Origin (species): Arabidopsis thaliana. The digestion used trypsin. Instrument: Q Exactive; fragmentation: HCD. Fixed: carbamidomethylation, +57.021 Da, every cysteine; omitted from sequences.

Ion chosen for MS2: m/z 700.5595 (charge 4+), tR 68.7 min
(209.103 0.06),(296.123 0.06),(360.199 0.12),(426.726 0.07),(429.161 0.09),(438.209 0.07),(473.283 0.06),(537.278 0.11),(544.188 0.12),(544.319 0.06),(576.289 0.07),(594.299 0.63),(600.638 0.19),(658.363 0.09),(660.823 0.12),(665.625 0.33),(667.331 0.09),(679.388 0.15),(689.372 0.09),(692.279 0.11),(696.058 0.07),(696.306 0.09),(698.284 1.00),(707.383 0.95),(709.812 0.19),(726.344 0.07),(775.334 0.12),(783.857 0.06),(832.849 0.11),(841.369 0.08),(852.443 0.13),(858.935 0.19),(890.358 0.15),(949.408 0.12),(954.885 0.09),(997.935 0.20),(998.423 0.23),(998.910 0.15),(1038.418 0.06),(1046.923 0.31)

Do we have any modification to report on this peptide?
Yes, as follows: phosphorylation on S17.

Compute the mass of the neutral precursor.
Applying (m/z − 1.00728) × 4 yields 2798.209 Da.

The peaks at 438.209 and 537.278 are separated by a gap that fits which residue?
Observed difference: 99.069. Matching residue: valine (V). Residue mass: 99.068.

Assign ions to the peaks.
y4 360.199, y5 +L 473.283, y6 +A 544.319, y7 +N 658.363, y9 +GH 852.443, y9++ 426.726, y14++ 709.812, y15++ +M 775.334, y16++ +D 832.849, y17++ +D 890.358, y18++ +E 954.885, y20++ +PS 1046.923, y20+++ 698.284, b2 +AH 209.103, b5 +GTA 438.209, b6 +V 537.278, b7 +G 594.299, b8 +L 707.383, y14-H3PO4++ 660.823, y15-H3PO4++ 726.344, y16-H3PO4++ 783.857, y17-H3PO4++ 841.369, y19-H3PO4++ 949.408, y20-H3PO4++ 997.935, y20-NH3++ 1038.418, b7-H2O 576.289, b8-H2O 689.372, a8 679.388, parent-H2O++++ 696.058, parent-NH3++++ 696.306, internal PSED 429.161, internal PSEDD 544.188

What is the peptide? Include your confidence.
AHGTAVGLPSEDDMGNS(+79.97)EVGHNALGAGR
P(correct): 99%

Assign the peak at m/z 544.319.
m/z 544.319: y6, the last 6 residues (ALGAGR), charge 1+.

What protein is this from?
2,3-bisphosphoglycerate-independent phosphoglycerate mutase 1 (PGM1, O04499), residues 64 to 91 (other genes whose proteins hold it: 2).

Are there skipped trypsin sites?
No site was missed.